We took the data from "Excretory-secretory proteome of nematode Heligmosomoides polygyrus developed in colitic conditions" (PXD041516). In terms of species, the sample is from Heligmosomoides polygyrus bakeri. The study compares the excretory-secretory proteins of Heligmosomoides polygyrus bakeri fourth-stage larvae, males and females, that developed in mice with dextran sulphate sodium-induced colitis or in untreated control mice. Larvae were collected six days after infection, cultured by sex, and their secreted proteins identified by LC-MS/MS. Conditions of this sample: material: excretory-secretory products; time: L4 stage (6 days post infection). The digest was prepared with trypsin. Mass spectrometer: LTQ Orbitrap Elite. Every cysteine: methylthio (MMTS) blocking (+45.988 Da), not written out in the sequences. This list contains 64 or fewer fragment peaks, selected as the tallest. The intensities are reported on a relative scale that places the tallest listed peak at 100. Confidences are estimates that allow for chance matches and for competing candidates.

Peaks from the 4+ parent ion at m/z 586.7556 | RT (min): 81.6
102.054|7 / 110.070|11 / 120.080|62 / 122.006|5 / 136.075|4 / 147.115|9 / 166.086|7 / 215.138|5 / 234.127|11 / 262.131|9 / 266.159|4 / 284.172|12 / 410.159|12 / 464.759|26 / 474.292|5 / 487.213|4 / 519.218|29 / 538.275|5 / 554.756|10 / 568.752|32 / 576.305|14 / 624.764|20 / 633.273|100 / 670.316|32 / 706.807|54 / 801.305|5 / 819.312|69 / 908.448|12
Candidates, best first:
1. KDGDAPHNSDVEFICGEEAHK (strong, 90%)
Calculated monoisotopic mass: 2342.9896 Da
Precursor error: +1.6 ppm
Explained intensity: 80%
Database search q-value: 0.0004
Species: Heligmosomoides polygyrus
Observed mass: 2342.993 Da
Residues the ladder does not order: K1-A5, P6-D10, G16-A19
Fragment assignments: 633.273 (b12²⁺), 819.312 (y7), 120.080 (imm F), 706.807 (b13²⁺), 568.752 (b11²⁺), 670.316 (y6), 519.218 (b10²⁺), 624.764 (b12-NH3²⁺), 284.172 (y2), 410.159 (y7²⁺), 110.070 (imm H), 147.115 (y1), 102.054 (imm E), 801.305 (y7-H2O), 487.213 (b5), 266.159 (y2-H2O)